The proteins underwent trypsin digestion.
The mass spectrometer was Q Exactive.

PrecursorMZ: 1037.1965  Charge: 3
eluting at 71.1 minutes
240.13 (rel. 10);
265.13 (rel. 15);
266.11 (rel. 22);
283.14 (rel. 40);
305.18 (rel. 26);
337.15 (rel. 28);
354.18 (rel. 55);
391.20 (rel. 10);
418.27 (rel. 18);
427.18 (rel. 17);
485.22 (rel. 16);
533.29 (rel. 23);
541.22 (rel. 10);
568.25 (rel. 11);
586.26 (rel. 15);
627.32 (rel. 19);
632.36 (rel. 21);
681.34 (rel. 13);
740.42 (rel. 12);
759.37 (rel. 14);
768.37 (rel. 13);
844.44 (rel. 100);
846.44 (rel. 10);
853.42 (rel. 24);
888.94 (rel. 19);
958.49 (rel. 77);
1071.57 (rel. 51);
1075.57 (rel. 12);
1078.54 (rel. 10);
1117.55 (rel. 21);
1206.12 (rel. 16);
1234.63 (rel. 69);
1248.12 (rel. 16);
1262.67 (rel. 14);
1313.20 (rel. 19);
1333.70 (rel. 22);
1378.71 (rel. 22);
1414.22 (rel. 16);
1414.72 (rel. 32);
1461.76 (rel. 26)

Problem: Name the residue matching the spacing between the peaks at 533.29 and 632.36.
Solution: Gap 99.07: valine (V), residue mass 99.07.

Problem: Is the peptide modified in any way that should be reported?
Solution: No modification to report.

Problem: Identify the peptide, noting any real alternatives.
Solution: NPAAMTLFDRPSFSIGAVYINPDVDITGK
Chance of being right: 99%
Also possible: none close

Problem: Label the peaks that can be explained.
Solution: 305.18 -> y3, 418.27 -> y4, 533.29 -> y5, 632.36 -> y6, 844.44 -> y8, 958.49 -> y9, 1071.57 -> y10, 1234.63 -> y11, 1333.70 -> y12, 1461.76 -> y14, 1206.12 -> y22++, 1262.67 -> y23++, 1313.20 -> y24++, 1378.71 -> y25++, 1414.22 -> y26++, 283.14 -> b3, 354.18 -> b4, 485.22 -> b5, 586.26 -> b6, 1117.55 -> b10, 768.37 -> b14++, 853.42 -> b16++, 888.94 -> b17++, 265.13 -> b3-H2O, 266.11 -> b3-NH3, 337.15 -> b4-NH3, 568.25 -> b6-H2O, 681.34 -> b7-H2O, 759.37 -> b14-H2O++, 240.13 -> internal PAA, 391.20 -> internal YIN, 427.18 -> internal PDVD, 1414.72 -> y26++ isotope

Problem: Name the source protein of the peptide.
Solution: Long-chain fatty acid transport protein (fadL, A0A6L9JTP2), residues 58 to 86.

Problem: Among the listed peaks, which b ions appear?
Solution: b3, b4, b5, b6, b10, b14, b16 and b17.